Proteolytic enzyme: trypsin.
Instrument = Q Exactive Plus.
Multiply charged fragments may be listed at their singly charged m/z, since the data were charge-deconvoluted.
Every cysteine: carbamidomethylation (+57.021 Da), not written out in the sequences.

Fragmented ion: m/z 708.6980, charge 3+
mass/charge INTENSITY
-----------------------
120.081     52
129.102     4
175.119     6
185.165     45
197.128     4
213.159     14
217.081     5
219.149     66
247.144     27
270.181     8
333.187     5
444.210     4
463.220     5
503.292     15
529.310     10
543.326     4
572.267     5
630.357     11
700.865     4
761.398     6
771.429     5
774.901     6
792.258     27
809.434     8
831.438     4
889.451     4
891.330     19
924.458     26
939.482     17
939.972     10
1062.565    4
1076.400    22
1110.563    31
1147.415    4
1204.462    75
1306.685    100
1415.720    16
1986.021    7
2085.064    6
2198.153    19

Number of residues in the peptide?
The peptide is 18 residues long.

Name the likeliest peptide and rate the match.
FVTDLNQPVSVYMTPKER
Estimated probability: 99%

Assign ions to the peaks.
imm F 120.081 | y1 175.119 | internal-PV 197.128 | internal-TD 217.081 | a2 219.149 | b2 247.144 | internal-TDLN 444.210 | b4 463.220 | y4 529.310 | y5 630.357 | y6 761.398 | y13 2+ 774.901 | y14 2+ 831.438 | y7 924.458 | y16 2+ 939.482 | y9 1110.563 | y11 1306.685

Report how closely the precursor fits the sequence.
Computed m/z 708.6980, giving 0.0 ppm error.